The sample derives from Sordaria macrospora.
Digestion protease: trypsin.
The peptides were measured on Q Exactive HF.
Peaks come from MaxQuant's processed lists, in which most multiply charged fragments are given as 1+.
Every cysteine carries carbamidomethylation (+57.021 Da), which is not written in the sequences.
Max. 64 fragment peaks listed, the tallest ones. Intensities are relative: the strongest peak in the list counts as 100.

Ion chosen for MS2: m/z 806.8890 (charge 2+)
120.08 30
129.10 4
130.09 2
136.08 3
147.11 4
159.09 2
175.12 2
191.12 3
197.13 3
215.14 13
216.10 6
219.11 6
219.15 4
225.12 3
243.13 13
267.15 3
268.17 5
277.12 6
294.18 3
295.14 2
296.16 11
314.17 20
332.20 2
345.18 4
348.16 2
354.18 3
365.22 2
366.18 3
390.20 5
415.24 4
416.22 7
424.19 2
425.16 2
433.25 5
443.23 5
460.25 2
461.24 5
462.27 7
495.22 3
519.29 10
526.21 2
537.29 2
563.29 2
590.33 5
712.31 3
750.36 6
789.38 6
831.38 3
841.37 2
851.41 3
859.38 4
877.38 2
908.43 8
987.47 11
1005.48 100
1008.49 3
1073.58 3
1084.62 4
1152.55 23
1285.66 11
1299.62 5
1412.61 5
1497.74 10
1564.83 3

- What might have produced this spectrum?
  1. ELAFFPGTCAGPAFK: 0.99

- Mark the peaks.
  120.08 [immonium F], 129.10 [y1-H2O], 130.09 [y1-NH3], 147.11 [y1], 191.12 [int. AF-CO], 215.14 [a2], 219.11 [int. AF], 225.12 [b2-H2O], 243.13 [b2], 267.15 [int. FF-CO], 294.18 [y2], 295.14 [int. FF], 296.16 [b3-H2O], 314.17 [b3], 332.20 [int. LAF], 365.22 [y3], 366.18 [int. AFF], 433.25 [a4], 443.23 [b4-H2O], 461.24 [b4], 462.27 [y4], 519.29 [y5], 590.33 [y6], 750.36 [y7], 851.41 [y8], 908.43 [y9], 987.47 [y10-H2O], 1005.48 [y10], 1152.55 [y11], 1299.62 [y12]

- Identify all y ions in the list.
  y1, y2, y3, y4, y5, y6, y7, y8, y9, y10, y11 and y12.